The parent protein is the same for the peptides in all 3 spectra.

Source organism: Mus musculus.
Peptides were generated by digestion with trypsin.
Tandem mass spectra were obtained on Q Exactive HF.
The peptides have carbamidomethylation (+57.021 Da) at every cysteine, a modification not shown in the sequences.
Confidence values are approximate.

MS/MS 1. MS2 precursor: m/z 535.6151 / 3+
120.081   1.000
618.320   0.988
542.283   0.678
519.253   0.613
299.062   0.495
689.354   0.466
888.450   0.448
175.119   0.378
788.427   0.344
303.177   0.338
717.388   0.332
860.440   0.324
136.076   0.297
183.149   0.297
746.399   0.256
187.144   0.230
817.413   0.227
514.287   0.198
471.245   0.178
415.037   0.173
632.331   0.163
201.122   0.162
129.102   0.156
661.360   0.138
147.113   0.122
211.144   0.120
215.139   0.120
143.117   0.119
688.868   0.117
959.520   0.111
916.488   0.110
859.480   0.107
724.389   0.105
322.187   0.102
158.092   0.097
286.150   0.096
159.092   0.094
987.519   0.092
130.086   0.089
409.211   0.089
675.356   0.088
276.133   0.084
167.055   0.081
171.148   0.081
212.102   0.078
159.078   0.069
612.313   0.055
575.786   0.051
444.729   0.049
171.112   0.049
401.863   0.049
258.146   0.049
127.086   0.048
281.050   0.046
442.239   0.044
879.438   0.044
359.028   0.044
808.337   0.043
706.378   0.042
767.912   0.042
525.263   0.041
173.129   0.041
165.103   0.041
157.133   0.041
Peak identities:
- 175.119: y1
- 303.177: y2
- 519.253: y4
- 618.320: y5
- 717.388: y6
- 788.427: y7
- 916.488: y8
- 471.245: b3
- 542.283: b4
- 689.354: b5
- 817.413: b6
- 409.211: b6++
- 888.450: b7
- 444.729: b7++
- 987.519: b8
- 158.092: y1-NH3
- 286.150: y2-NH3
- 525.263: b4-NH3
- 514.287: a4
- 661.360: a5
- 959.520: a8
- 143.117: internal AV-CO
- 171.112: internal AV
- 276.133: internal FQ
- 120.081: imm. F
- 159.092: imm. W
Peptide: RWQAFQAVVSEQR
Confidence: 0.99

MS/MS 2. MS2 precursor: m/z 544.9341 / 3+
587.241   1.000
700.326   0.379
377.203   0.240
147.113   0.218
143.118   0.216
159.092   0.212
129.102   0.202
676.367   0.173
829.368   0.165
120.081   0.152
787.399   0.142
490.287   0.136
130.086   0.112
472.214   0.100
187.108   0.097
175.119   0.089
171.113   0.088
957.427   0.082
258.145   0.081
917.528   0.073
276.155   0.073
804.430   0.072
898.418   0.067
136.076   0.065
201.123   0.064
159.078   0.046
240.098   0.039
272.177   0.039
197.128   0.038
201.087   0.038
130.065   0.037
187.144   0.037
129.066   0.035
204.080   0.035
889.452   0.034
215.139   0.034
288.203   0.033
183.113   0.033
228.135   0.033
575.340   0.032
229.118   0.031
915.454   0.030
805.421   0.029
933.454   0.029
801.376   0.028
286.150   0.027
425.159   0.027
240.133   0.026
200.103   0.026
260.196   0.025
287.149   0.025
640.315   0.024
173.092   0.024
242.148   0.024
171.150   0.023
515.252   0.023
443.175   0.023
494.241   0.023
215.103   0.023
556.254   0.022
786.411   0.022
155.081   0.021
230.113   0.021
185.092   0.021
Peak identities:
- 147.113: y1
- 276.155: y2
- 377.203: y3
- 490.287: y4
- 676.367: y5
- 804.430: y6
- 286.150: b2
- 472.214: b4
- 587.241: b5
- 700.326: b6
- 829.368: b7
- 957.427: b8
- 129.102: y1-H2O
- 130.086: y1-NH3
- 258.145: y2-H2O
- 786.411: y6-H2O
- 787.399: y6-NH3
- 915.454: y7-H2O
- 801.376: a7
- 173.092: internal EA-CO
- 187.144: internal IT-CO
- 197.128: internal IT-H2O
- 201.087: internal EA
- 201.123: internal DL-CO
- 215.139: internal IT
- 229.118: internal DL
- 159.092: imm. W
Peptide: READDLEQWITEK
Confidence: 0.99

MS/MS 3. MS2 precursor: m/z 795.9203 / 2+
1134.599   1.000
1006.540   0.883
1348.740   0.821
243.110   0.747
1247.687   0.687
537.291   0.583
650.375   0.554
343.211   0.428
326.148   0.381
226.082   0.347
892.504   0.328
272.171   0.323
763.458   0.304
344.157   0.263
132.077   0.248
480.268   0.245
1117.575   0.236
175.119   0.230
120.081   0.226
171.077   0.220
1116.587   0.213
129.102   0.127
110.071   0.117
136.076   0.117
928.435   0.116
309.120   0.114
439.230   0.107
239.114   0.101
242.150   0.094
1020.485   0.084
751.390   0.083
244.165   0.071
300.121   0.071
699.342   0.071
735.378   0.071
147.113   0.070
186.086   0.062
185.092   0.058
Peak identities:
- 175.119: y1
- 272.171: y2
- 343.211: y3
- 480.268: y4
- 537.291: y5
- 650.375: y6
- 763.458: y7
- 892.504: y8
- 1006.540: y9
- 1134.599: y10
- 1247.687: y11
- 1348.740: y12
- 243.110: b2
- 344.157: b3
- 699.342: b6
- 1116.587: y10-H2O
- 1117.575: y10-NH3
- 226.082: b2-NH3
- 326.148: b3-H2O
- 439.230: b4-H2O
- 242.150: internal LQ
- 110.071: imm. H
Peptide: NQTLQNEILGHAPR
Confidence: 0.99

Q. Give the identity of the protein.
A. Spectrin beta chain, erythrocytic (Sptb, P15508).